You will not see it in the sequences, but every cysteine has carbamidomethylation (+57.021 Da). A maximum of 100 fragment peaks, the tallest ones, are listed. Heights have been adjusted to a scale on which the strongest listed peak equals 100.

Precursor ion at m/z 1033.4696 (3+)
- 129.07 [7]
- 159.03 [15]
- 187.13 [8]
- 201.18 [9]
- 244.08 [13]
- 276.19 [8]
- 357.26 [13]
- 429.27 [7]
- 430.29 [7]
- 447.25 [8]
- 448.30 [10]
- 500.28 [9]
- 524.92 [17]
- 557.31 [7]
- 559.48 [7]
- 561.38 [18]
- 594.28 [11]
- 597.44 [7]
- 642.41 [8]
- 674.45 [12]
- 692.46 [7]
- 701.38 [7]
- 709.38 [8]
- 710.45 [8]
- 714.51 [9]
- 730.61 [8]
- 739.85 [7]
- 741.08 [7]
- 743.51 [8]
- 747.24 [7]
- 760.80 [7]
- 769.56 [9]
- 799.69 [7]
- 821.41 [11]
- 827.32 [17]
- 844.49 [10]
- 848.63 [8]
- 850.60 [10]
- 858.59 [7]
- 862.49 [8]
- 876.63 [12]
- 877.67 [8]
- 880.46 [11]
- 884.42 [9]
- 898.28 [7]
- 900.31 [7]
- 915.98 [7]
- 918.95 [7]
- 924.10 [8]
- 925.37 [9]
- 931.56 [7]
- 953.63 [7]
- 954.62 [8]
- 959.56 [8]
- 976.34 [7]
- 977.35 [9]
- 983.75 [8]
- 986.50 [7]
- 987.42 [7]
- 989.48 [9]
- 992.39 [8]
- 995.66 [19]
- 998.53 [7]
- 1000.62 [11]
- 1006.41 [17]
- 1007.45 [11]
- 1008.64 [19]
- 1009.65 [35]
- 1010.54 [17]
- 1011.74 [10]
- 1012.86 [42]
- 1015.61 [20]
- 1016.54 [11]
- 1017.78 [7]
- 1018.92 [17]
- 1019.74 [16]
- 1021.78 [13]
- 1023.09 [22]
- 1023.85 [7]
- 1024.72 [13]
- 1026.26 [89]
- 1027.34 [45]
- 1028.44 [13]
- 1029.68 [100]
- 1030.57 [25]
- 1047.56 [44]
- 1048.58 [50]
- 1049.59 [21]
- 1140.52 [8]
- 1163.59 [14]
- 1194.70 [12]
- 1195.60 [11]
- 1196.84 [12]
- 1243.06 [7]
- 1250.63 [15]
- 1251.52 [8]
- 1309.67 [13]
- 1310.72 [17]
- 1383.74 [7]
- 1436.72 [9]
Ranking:
* (carb)-FKEPPAYGPMCDILWSDPLEDFGNEK (confidence 70%)
* FK(carb)EPPAYGPMCDILWSDPLEDFGNEK (confidence 10%)
These differ only in where the modification sits.
Precursor neutral mass: 3097.387 Da
Peak annotations for the first candidate: 129.07 = y1-18; 159.03 = imm. W; 276.19 = y2; 357.26 = b6^2+; 429.27 = y4-18; 447.25 = y4; 448.30 = b3; 524.92 = y9^2+; 594.28 = y5; 642.41 = b5; 709.38 = y6; 821.41 = y7-17; 858.59 = b7-18; 876.63 = b7; 877.67 = b7 iso1; 915.98 = b15-18^2+; 925.37 = b15^2+; 959.56 = b16-18^2+; 1026.26 = b17^2+; 1048.58 = y9; 1049.59 = y9 iso1; 1163.59 = y10; 1250.63 = y11; 1251.52 = y11 iso1; 1436.72 = y12 or b12

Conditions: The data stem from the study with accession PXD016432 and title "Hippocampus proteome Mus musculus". Taxonomy: Mus musculus. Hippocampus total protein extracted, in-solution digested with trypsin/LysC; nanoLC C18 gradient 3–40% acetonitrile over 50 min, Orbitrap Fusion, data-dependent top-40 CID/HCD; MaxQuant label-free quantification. Digest: trypsin. Fragmentation: HCD; instrument: Orbitrap Fusion ETD. Fragment masses are of low resolution, good to about 0.5 m/z.